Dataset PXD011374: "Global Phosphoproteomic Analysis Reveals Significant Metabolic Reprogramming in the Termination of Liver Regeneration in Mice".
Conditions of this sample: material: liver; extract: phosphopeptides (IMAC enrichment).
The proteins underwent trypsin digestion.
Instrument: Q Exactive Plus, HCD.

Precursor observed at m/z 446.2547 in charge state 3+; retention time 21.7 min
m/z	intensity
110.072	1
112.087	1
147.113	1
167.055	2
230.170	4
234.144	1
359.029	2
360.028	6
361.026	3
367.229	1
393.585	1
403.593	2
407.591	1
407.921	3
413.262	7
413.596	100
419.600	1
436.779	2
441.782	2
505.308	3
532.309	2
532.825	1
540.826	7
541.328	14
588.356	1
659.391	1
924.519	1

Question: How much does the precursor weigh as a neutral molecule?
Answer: 1335.742 Da; that is (m/z − 1.00728) times 3.

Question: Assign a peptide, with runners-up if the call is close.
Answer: (+229.16)-HASK(+229.16)LS(+79.97)R
Certainty: 0.85
Other contenders: (+229.16)-HAS(+79.97)K(+229.16)LSR (prob. 0.10)
Localization is not certain.

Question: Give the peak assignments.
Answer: {"b1": 367.229, "b4(2+)": 441.782, "y6-98(2+)": 436.779, "b6-98(2+)": 532.825, "parent-98(3+)": 413.596, "immonium H": 110.072, "immonium R-17": 112.087, "tag ion": 230.170}